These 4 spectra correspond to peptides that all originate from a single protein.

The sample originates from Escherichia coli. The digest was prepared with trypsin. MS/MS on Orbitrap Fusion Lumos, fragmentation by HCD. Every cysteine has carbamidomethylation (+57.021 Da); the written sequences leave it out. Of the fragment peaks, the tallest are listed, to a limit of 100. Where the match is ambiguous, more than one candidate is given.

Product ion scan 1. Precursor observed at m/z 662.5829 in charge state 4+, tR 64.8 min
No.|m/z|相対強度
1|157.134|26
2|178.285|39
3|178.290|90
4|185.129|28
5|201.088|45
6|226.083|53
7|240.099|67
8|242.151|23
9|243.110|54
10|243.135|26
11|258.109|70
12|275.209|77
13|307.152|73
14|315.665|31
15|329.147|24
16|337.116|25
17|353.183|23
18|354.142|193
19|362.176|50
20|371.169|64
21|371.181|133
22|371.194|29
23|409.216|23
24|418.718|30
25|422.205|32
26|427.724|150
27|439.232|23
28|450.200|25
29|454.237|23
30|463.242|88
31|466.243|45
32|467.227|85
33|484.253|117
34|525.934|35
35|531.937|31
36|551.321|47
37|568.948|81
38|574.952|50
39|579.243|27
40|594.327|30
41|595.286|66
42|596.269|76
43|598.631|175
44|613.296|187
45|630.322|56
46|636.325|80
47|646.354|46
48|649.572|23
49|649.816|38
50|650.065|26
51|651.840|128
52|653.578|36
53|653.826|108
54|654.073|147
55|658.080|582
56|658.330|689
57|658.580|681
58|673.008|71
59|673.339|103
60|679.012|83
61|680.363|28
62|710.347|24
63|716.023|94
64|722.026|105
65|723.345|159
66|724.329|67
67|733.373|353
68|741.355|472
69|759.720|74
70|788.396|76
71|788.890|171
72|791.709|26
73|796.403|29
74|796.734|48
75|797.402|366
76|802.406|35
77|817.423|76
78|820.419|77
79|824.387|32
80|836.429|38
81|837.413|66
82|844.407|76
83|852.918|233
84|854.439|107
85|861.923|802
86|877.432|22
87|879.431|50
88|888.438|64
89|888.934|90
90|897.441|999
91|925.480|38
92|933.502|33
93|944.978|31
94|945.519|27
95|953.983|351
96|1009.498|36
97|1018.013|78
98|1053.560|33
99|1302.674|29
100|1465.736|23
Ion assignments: 275.209 is y2; 551.321 is y4; 680.363 is y5; 817.423 is y6; 409.216 is y6(2+); 945.519 is y7; 594.327 is y9(2+); 1302.674 is y10; 651.840 is y10(2+); 1465.736 is y11; 733.373 is y11(2+); 797.402 is y12(2+); 531.937 is y12(3+); 861.923 is y13(2+); 574.952 is y13(3+); 897.441 is y14(2+); 598.631 is y14(3+); 953.983 is y15(2+); 636.325 is y15(3+); 1018.013 is y16(2+); 679.012 is y16(3+); 722.026 is y17(3+); 759.720 is y18(3+); 802.406 is y19(3+); 243.110 is b2; 371.169 is b3; 484.253 is b4; 613.296 is b5; 741.355 is b6; 854.439 is b7; 925.480 is b8; 791.709 is b19(3+); 788.396 is y12-H2O(2+); 788.890 is y12-NH3(2+); 852.918 is y13-H2O(2+); 888.438 is y14-H2O(2+); 888.934 is y14-NH3(2+); 944.978 is y15-H2O(2+); 1009.498 is y16-NH3(2+); 226.083 is b2-NH3; 354.142 is b3-NH3; 466.243 is b4-H2O; 467.227 is b4-NH3; 595.286 is b5-H2O; 596.269 is b5-NH3; 723.345 is b6-H2O; 724.329 is b6-NH3; 836.429 is b7-H2O; 837.413 is b7-NH3; 658.080 is precursor-H2O(4+); 658.330 is precursor-NH3(4+); 157.134 is int. LA-CO; 185.129 is int. LA; 201.088 is int. AE; 240.099 is int. EQ-H2O; 242.151 is int. QL; 243.135 is int. LE; 258.109 is int. EQ; 329.147 is int. AEQ; 353.183 is int. QLE-H2O; 371.194 is int. QLE; 658.580 is precursor-NH3(4+) iso1
First choice: QNQLEQLAEQYDELKHEFEKK
Confidence in the match: firm

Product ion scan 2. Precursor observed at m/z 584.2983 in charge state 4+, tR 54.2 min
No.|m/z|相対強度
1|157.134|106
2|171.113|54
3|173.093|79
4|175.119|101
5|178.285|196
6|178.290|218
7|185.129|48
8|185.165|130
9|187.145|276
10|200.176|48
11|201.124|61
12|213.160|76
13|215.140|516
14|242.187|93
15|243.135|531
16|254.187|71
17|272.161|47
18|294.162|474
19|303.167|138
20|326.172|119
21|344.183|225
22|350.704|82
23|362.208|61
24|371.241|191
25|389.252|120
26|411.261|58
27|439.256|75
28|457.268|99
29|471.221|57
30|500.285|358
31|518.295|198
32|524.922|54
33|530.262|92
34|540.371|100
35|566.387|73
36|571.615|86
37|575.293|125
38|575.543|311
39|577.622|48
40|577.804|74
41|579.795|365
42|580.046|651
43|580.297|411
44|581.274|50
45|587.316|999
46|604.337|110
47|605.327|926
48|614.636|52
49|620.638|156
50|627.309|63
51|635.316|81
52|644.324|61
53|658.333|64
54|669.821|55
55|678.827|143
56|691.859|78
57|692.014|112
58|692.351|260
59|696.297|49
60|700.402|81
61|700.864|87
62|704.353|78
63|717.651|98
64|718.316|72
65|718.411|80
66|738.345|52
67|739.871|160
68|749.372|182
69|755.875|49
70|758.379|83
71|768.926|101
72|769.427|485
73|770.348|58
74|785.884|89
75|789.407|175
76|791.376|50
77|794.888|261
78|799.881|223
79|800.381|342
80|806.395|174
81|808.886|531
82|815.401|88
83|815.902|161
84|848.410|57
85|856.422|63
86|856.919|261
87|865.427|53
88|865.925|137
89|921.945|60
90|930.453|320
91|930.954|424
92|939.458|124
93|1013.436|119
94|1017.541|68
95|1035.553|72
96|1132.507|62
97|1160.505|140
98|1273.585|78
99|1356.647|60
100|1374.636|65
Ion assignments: 175.119 is y1; 389.252 is y3; 518.295 is y4; 605.327 is y5; 303.167 is y5(2+); 718.411 is y6; 1035.553 is y9; 644.324 is y11(2+); 700.864 is y12(2+); 758.379 is y13(2+); 815.401 is y14(2+); 865.925 is y15(2+); 577.622 is y15(3+); 939.458 is y16(2+); 243.135 is b2; 344.183 is b3; 457.268 is b4; 604.337 is b5; 1356.647 is b12; 678.827 is b12(2+); 808.886 is b14(2+); 865.427 is b15(2+); 371.241 is y3-H2O; 500.285 is y4-H2O; 587.316 is y5-H2O; 294.162 is y5-H2O(2+); 700.402 is y6-H2O; 350.704 is y6-H2O(2+); 1017.541 is y9-H2O; 577.804 is y10-H2O(2+); 635.316 is y11-H2O(2+); 691.859 is y12-H2O(2+); 692.351 is y12-NH3(2+); 749.372 is y13-H2O(2+); 806.395 is y14-H2O(2+); 930.453 is y16-H2O(2+); 930.954 is y16-NH3(2+); 326.172 is b3-H2O; 439.256 is b4-H2O; 669.821 is b12-H2O(2+); 799.881 is b14-H2O(2+); 856.422 is b15-H2O(2+); 856.919 is b15-NH3(2+); 215.140 is a2; 579.795 is precursor-H2O(4+); 580.046 is precursor-NH3(4+); 201.124 is int. IS; 362.208 is int. TLF; 580.297 is precursor-NH3(4+) iso1; 800.381 is b14-H2O(2+) iso1; 815.902 is y14(2+) iso1
First choice: IETLFTNDLDHGPYISETLR
Confidence in the match: firm

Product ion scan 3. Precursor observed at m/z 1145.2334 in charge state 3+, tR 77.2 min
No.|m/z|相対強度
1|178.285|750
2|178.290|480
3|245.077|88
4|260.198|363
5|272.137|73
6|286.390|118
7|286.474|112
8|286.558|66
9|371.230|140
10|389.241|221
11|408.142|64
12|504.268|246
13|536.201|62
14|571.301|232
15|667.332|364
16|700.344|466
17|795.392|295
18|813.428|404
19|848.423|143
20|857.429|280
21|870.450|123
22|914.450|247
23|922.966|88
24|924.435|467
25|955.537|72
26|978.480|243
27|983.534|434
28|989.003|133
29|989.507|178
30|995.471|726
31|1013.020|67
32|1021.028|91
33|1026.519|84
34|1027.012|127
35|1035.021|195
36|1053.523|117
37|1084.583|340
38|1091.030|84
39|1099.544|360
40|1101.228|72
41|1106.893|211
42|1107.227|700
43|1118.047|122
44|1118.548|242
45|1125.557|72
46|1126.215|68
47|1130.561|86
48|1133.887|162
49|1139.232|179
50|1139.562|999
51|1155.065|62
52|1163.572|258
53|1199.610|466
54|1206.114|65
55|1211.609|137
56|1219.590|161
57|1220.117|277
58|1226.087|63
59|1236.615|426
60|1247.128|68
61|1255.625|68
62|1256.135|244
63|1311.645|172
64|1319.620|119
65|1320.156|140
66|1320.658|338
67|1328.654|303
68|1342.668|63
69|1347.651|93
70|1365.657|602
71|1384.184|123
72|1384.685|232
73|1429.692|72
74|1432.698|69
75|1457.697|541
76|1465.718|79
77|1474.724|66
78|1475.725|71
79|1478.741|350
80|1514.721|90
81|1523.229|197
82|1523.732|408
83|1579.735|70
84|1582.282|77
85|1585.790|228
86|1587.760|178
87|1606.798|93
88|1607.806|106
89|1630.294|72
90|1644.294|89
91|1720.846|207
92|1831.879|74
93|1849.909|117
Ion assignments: 260.198 is y2; 389.241 is y3; 504.268 is y4; 667.332 is y5; 795.392 is y6; 924.435 is y7; 995.471 is y8; 1236.615 is y10; 1365.657 is y11; 1478.741 is y12; 1606.798 is y13; 1720.846 is y14; 989.003 is y16(2+); 1053.523 is y17(2+); 1118.047 is y18(2+); 1226.087 is y20(2+); 1106.893 is y27(3+); 272.137 is b2; 571.301 is b4; 700.344 is b5; 813.428 is b6; 870.450 is b7; 983.534 is b8; 1084.583 is b9; 1199.610 is b10; 1328.654 is b11; 1457.697 is b12; 1585.790 is b13; 857.429 is b14(2+); 914.450 is b15(2+); 978.480 is b16(2+); 1035.021 is b17(2+); 1099.544 is b18(2+); 1163.572 is b19(2+); 1220.117 is b20(2+); 1255.625 is b21(2+); 1320.156 is b22(2+); 1384.184 is b23(2+); 1465.718 is b24(2+); 1523.229 is b25(2+); 1587.760 is b26(2+); 1644.294 is b27(2+); 371.230 is y3-H2O; 1219.590 is y10-NH3; 1347.651 is y11-H2O; 1831.879 is y15-NH3; 848.423 is b14-H2O(2+); 1091.030 is b18-NH3(2+); 1155.065 is b19-NH3(2+); 1211.609 is b20-NH3(2+); 1247.128 is b21-NH3(2+); 1514.721 is b25-NH3(2+); 955.537 is a8; 1429.692 is a12; 1139.232 is precursor-H2O(3+); 1139.562 is precursor-NH3(3+); 245.077 is int. DE; 408.142 is int. YDE; 536.201 is int. EQYD; 989.507 is y16(2+) iso1; 1107.227 is y27(3+) iso1; 1118.548 is y18(2+) iso1; 1320.658 is b22(2+) iso1; 1384.685 is b23(2+) iso1; 1523.732 is b25(2+) iso1; 1607.806 is y13 iso1
First choice: DRWLELGLTDEEKQNQLEQLAEQYDELK
Confidence in the match: firm

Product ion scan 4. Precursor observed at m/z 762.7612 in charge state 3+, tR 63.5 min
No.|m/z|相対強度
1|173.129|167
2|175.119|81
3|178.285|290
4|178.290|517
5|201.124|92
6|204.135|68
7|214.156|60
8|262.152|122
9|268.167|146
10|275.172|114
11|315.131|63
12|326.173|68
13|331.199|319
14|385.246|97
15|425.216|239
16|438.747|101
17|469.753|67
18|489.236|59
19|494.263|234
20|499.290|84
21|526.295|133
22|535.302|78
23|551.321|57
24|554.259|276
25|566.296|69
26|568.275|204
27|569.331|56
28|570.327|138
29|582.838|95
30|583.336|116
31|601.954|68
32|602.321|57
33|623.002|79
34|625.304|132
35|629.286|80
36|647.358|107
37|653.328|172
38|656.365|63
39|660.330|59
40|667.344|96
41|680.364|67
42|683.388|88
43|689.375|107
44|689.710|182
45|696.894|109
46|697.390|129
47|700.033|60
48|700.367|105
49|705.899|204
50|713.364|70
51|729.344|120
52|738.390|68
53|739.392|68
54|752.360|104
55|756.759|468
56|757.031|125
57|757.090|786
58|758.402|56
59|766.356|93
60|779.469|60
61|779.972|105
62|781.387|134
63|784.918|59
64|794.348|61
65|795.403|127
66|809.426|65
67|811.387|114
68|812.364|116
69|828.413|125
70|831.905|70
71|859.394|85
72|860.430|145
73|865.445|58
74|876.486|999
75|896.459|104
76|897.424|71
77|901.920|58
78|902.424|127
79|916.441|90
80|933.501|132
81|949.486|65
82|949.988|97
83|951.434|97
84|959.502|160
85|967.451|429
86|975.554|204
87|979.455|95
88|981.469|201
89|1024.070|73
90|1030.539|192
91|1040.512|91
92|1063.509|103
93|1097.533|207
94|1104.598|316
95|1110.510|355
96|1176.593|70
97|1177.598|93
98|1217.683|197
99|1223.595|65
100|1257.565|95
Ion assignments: 204.135 is y2; 275.172 is y3; 551.321 is y5; 680.364 is y6; 876.486 is y8; 438.747 is y8(2+); 975.554 is y9; 1104.598 is y10; 1217.683 is y11; 779.469 is y14(2+); 499.290 is b4; 729.344 is b6; 828.413 is b7; 535.302 is b9(2+); 656.365 is b11(2+); 705.899 is b12(2+); 811.387 is b7-NH3; 469.753 is b8-H2O(2+); 526.295 is b9-H2O(2+); 582.838 is b10-H2O(2+); 647.358 is b11-H2O(2+); 696.894 is b12-H2O(2+); 697.390 is b12-NH3(2+); 214.156 is a2; 756.759 is precursor-H2O(3+); 757.090 is precursor-NH3(3+); 326.173 is int. EVP; 489.236 is int. PVEY; 602.321 is int. PVEYI; 583.336 is b10-H2O(2+) iso1; 779.972 is y14(2+) iso1
First choice: QLEKDDVKLIEVPVEYIAGK
Confidence in the match: firm

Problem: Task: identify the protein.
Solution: DNA-directed RNA polymerase subunit beta (rpoB, P0A8V4).

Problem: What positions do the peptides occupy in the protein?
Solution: QLEKDDVKLIEVPVEYIAGK (276-295), IETLFTNDLDHGPYISETLR (333-352), DRWLELGLTDEEKQNQLEQLAEQYDELK (995-1022), QNQLEQLAEQYDELKHEFEKK (1008-1028).

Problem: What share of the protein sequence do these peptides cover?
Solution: Of the 1342 residues in the protein, the peptides cover 74, or 6%.